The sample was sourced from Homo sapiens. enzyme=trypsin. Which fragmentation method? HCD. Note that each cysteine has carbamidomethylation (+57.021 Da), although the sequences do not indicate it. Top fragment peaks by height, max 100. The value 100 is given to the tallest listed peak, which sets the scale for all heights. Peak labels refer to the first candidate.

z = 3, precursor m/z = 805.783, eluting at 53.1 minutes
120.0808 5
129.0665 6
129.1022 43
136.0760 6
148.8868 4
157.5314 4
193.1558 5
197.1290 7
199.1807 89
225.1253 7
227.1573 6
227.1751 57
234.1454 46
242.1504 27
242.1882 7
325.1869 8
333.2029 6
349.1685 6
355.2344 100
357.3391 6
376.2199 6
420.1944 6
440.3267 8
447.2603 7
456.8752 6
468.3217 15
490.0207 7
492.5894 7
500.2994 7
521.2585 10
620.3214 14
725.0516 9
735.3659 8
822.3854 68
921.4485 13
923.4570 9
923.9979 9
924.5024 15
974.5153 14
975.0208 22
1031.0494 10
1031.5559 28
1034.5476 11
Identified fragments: 234.1454 = y2; 349.1685 = y3; 521.2585 = y5; 620.3214 = y6; 735.3659 = y7; 822.3854 = y8; 921.4485 = y9; 1034.5476 = y10; 923.9979 = y17(2+); 974.5153 = y18(2+); 1031.0494 = y19(2+); 227.1751 = b2; 355.2344 = b3; 468.3217 = b4; 129.1022 = y1-H2O; 199.1807 = a2; 440.3267 = a4; 242.1504 = internal-LQ; 242.1882 = internal-IK; 924.5024 = y17(2+) M+1; 975.0208 = y18(2+) M+1
Plausible peptides:
  LLQLTSQNIEIKLVSDVTADSK - high, 99%
Elemental formula: C105H183N27O37 | Calculated mass: 2414.3268 Da | Bonds covered: 12 of 21 | Species: Homo sapiens | Neutral mass: 2414.327 Da